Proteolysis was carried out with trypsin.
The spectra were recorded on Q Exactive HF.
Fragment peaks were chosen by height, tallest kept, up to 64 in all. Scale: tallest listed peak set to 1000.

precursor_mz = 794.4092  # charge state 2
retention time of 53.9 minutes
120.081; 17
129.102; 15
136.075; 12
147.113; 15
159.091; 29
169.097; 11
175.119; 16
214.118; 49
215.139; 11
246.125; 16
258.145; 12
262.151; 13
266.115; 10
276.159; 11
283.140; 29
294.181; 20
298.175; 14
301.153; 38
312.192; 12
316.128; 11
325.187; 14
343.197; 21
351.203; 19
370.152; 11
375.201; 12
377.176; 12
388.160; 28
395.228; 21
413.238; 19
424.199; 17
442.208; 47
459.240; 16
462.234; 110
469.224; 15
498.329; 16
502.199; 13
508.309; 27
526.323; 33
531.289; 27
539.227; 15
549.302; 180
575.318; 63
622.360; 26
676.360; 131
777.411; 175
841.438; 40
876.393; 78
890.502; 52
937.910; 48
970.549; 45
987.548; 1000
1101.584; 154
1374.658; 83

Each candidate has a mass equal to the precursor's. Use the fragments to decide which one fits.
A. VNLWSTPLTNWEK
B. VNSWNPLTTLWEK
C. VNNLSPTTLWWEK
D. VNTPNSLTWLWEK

B = VNSWNPLTTLWEK.

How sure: 99%
Interpreted peaks: [(147.113, "y1"), (276.159, "y2"), (462.234, "y3"), (575.318, "y4"), (676.360, "y5"), (777.411, "y6"), (890.502, "y7"), (987.548, "y8"), (1101.584, "y9"), (214.118, "b2"), (301.153, "b3"), (129.102, "y1-H2O"), (258.145, "y2-H2O"), (283.140, "b3-H2O"), (469.224, "b4-H2O"), (215.139, "int. LT"), (294.181, "int. PLT-H2O"), (312.192, "int. PLT"), (316.128, "int. WE"), (325.187, "int. NPL"), (370.152, "int. NSW-H2O"), (388.160, "int. NSW"), (413.238, "int. PLTT"), (526.323, "int. PLTTL"), (159.091, "immonium W")]